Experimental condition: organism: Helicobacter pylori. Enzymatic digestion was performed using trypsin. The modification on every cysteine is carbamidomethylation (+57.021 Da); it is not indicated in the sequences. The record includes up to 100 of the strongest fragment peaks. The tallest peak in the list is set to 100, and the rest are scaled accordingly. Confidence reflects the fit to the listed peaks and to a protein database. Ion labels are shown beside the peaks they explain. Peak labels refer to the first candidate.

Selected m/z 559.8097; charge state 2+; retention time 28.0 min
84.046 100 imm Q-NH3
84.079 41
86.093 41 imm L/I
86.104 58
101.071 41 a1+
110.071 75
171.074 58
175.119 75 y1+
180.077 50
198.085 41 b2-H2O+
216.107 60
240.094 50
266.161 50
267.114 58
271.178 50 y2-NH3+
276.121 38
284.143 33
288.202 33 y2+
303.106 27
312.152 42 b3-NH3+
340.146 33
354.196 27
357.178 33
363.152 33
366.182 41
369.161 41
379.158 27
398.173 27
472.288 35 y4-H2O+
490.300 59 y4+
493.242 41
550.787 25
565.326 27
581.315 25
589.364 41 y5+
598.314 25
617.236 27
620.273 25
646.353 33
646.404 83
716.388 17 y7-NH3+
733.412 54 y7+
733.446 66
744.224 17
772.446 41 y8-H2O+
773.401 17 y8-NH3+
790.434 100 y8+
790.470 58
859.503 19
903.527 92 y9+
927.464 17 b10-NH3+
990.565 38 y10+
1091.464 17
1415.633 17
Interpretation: QSLGSGVTTLR [99%]
Mods: none; Formula: C46H83N15O17; Calculated monoisotopic mass: 1117.6091 Da; Precursor error: -3.8 ppm; Intensity explained: 41%; Bonds covered: 8 of 10; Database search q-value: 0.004; Source protein: Flagellin A (flaA, P0A0S1); Protein's organism: Helicobacter pylori; Observed mass: 1117.605 Da; Order not shown by the fragments: S5-G6